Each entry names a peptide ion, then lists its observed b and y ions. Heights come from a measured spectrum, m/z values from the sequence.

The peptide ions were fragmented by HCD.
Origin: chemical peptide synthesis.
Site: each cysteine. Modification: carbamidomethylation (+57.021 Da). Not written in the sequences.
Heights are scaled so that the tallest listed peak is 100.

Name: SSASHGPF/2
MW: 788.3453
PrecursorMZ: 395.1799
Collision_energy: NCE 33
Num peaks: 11
166.086 44 y1
175.071 66 b2
263.139 64 y2
264.114 9 b6²⁺
320.160 64 y3
457.219 100 y4
470.199 9 b5
527.221 11 b6
544.251 35 y5
615.289 70 y6
702.321 42 y7

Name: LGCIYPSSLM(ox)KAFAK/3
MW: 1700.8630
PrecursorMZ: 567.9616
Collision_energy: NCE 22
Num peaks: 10
171.113 14 b2
331.143 39 b3
444.228 7 b4
548.297 54 y10²⁺
607.291 7 b5
629.829 100 y11²⁺
686.371 71 y12²⁺
766.386 57 y13²⁺
794.897 93 y14²⁺
1095.587 4 y10

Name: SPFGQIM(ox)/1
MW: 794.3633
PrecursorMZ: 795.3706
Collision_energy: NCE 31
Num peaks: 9
166.053 32 y1
185.092 26 b2
279.137 62 y2
332.160 23 b3
389.182 42 b4
464.217 19 y4
517.241 100 b5
630.325 50 b6
708.339 14 y6

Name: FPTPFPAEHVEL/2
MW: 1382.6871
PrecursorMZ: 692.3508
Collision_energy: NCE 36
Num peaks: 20
132.102 8 y1
245.128 100 b2
261.145 4 y2
346.176 31 b3
360.213 3 y3
397.706 4 y7²⁺
443.229 8 b4
497.272 24 y4
512.748 12 b9²⁺
519.766 7 y9²⁺
590.297 5 b5
626.314 11 y5
697.352 5 y6
758.387 4 b7
794.404 86 y7
887.430 30 b8
941.473 19 y8
1024.489 8 b9
1038.526 35 y9
1139.573 14 y10

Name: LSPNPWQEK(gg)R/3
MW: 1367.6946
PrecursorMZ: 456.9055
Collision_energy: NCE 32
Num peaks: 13
175.119 24 y1
201.123 40 b2
417.257 27 y2
430.722 5 y5²⁺
479.249 66 y6²⁺
509.272 6 b5
536.270 11 y7²⁺
546.299 47 y3
584.797 15 y8²⁺
674.358 83 y4
860.437 29 y5
957.490 100 y6
1071.533 11 y7

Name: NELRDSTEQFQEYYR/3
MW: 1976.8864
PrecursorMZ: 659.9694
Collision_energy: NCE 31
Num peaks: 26
175.119 30 y1
244.093 27 b2
338.182 31 y2
357.177 5 b3
379.677 3 y5²⁺
453.211 5 y6²⁺
473.217 7 b8²⁺
501.246 52 y3
513.278 7 b4
537.247 8 b9²⁺
610.781 3 b10²⁺
630.288 95 y4
715.337 12 b6
739.331 3 b12²⁺
758.347 100 y5
811.366 7 y12²⁺
816.385 31 b7
867.908 26 y13²⁺
902.395 3 b14²⁺
905.415 86 y6
932.429 5 y14²⁺
945.427 65 b8
1033.474 25 y7
1073.486 49 b9
1162.516 4 y8
1220.554 14 b10

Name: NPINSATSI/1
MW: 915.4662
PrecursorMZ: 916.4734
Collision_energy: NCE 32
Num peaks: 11
212.103 22 b2
219.134 6 y2
320.182 6 y3
325.187 100 b3
439.230 38 b4
526.262 17 b5
592.294 7 y6
597.299 15 b6
698.347 8 b7
705.378 2 y7
802.430 15 y8

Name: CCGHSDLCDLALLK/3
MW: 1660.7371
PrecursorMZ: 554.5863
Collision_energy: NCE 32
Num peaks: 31
147.113 57 y1
187.144 3 y3²⁺
258.078 13 b4²⁺
260.197 50 y2
301.594 4 b5²⁺
321.069 10 b2
359.108 100 b6²⁺
373.281 27 y3
415.650 19 b7²⁺
416.733 11 y7²⁺
444.318 44 y4
473.276 8 y8²⁺
495.665 8 b8²⁺
515.149 13 b4
553.178 76 b9²⁺
557.402 43 y5
602.181 3 b5
609.720 25 b10²⁺
642.834 7 y11²⁺
645.239 11 b11²⁺
671.345 15 y12²⁺
672.429 77 y6
717.208 54 b6
751.361 26 y13²⁺
830.292 36 b7
832.460 77 y7
945.544 13 y8
1060.571 3 y9
1105.350 21 b9
1147.603 10 y10
1289.471 10 b11

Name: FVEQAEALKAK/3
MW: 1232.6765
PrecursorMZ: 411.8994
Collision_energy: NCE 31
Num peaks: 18
147.113 100 y1
218.150 34 y2
247.144 48 b2
265.687 5 y5²⁺
330.208 5 y6²⁺
346.245 33 y3
365.727 9 y7²⁺
376.187 8 b3
429.756 9 y8²⁺
459.329 32 y4
494.277 11 y9²⁺
504.245 4 b4
530.366 58 y5
543.811 14 y10²⁺
659.409 38 y6
730.446 55 y7
858.504 9 y8
987.547 3 y9

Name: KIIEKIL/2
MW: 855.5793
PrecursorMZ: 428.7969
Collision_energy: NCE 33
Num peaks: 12
132.102 38 y1
242.186 28 b2
245.186 17 y2
355.270 17 b3
363.250 7 b6²⁺
373.281 34 y3
484.313 100 b4
502.324 17 y4
612.408 45 b5
615.408 24 y5
725.492 10 b6
728.492 14 y6

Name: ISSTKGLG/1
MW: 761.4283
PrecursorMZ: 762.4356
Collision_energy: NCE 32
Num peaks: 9
201.123 24 b2
374.240 78 y4
389.203 18 b4
475.287 27 y5
517.298 37 b5
562.320 23 y6
574.320 100 b6
649.352 16 y7
687.404 70 b7